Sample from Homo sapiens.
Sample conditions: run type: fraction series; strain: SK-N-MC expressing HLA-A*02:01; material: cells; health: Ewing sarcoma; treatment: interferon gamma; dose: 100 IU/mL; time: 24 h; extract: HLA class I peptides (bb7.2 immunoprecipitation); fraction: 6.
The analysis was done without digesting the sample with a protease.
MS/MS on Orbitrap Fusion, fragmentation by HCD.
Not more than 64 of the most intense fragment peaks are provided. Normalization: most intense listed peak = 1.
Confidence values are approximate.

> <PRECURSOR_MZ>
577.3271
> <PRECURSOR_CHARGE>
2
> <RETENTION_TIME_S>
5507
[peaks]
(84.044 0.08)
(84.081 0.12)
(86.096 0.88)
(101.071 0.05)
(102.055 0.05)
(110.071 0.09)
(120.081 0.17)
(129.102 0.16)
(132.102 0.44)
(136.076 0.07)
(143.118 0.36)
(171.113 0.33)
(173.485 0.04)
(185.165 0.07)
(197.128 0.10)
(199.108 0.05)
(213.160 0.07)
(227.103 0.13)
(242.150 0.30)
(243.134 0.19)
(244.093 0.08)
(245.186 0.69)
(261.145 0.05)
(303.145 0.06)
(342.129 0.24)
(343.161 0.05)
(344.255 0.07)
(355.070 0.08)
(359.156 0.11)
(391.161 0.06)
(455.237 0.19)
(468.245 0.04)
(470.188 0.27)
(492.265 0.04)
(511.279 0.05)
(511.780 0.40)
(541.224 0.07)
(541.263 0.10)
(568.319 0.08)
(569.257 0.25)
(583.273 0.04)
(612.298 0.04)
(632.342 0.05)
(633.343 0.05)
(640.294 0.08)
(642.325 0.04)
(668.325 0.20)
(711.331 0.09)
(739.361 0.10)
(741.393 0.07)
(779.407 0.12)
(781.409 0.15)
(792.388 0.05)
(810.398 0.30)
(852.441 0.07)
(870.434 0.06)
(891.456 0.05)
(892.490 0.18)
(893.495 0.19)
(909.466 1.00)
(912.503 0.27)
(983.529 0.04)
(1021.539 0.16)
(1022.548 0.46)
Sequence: GIAPEDQVVLL
Confidence: 99%
Modifications: none
Elemental formula: C52H88N12O17
Cleavages seen: 8 of 10
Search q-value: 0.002
Protein: Ubiquitin-like FUBI-ribosomal protein eS30 fusion protein (FAU, P62861)
Taxon: Homo sapiens
Observed mass: 1152.640 Da
Stretches of unproven order: G1-I2, P4-E5
Fragment assignments: 84.044 = E-18 immonium, 86.096 = L/I immonium, 101.071 = Q immonium, 102.055 = E immonium, 132.102 = y1, 143.118 = a2, 171.113 = b2, 185.165 = int VL-28, 199.108 = int PE-28, 213.160 = int VL, 227.103 = int PE, 242.150 = b3, 244.093 = int DQ, 245.186 = y2, 342.129 = int PED, 343.161 = int DQV, 344.255 = y3, 468.245 = b5, 470.188 = int PEDQ, 568.319 = precursor-18(2+), 569.257 = int PEDQV, 583.273 = b6, 668.325 = int PEDQVV, 711.331 = b7, 792.388 = b8-18, 810.398 = b8, 891.456 = b9-18, 909.466 = b9, 912.503 = y8, 1022.548 = b10